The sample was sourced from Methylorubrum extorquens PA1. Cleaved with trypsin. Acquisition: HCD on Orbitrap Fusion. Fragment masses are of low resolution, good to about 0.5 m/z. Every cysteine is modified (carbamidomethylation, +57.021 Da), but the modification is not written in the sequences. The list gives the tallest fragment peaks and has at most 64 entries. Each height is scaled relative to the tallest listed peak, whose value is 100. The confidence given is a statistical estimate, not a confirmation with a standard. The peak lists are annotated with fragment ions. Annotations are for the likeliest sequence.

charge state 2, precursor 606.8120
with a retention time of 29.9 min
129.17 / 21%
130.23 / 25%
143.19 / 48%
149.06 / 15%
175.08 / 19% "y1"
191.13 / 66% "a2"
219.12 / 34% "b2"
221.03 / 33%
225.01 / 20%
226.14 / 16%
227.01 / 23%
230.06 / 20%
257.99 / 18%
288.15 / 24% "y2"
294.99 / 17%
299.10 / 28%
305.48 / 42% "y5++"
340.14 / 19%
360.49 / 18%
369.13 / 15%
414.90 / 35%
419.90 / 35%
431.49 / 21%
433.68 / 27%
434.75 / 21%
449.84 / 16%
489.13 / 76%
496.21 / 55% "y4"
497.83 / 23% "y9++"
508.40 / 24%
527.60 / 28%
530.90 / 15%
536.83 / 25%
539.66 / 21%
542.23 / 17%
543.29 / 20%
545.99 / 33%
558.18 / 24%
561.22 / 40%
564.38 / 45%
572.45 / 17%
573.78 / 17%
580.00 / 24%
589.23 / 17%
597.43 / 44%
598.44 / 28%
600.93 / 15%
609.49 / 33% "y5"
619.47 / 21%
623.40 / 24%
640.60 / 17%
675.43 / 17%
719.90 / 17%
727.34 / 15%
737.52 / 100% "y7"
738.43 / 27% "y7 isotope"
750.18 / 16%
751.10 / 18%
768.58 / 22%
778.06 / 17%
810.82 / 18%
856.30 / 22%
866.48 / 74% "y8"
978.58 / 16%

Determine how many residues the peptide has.
Number of residues: 11.

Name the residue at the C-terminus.
Arginine, written R.

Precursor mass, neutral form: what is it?
By the relation M = (m/z − 1.00728) × 2, M is 1211.609 Da.

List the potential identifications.
SMQEGAIAHLR
Match confidence: secure, 99%